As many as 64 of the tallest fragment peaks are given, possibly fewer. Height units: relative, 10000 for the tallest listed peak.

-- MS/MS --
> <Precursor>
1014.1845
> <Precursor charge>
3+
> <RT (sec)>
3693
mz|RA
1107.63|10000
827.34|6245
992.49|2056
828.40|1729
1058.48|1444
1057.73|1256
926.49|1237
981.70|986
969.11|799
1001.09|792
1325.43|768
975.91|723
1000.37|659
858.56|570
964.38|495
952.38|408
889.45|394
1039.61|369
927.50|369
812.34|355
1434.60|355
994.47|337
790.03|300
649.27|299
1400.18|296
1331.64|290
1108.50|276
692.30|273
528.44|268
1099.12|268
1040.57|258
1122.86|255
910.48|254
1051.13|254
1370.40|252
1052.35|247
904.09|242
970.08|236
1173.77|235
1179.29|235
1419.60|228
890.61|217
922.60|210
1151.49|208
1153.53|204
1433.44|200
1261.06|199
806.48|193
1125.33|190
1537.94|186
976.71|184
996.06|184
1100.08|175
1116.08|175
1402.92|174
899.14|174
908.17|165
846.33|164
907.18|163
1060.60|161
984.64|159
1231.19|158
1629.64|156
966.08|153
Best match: IQPYFYPTDSIPEYSSILVPNVDNIR 0.90
Modified residues: none | Chemical formula: C141H210N32O43 | Theoretical neutral mass: 3039.5230 Da | Precursor error: +2.9 ppm | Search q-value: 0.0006 | Protein match: Dynein axonemal heavy chain 8 (Dnah8, Q91XQ0) | Residues: 2653-2678 | Taxon: Mus musculus
Peak assignments: 649.27 [b5], 812.34 [b6], 827.34 [y7], 828.40 [y7 13C], 858.56 [y15++], 926.49 [y8], 927.50 [y8 13C], 992.49 [b8-H2O or b17-H2O++], 1039.61 [y9], 1040.57 [y9 13C], 1058.48 [b18++], 1107.63 [b19++], 1400.18 [y24++]

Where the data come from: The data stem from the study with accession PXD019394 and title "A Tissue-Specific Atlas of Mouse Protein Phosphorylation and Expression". Derived from Mus musculus. Experimental condition: run type: fraction series; material: testis; extract: phosphopeptides, SCX-IMAC enrichment; fraction: 5. The proteins were cleaved with trypsin. Instrument: LTQ Orbitrap; fragmentation: CID. Fragment tolerance: 0.5 m/z.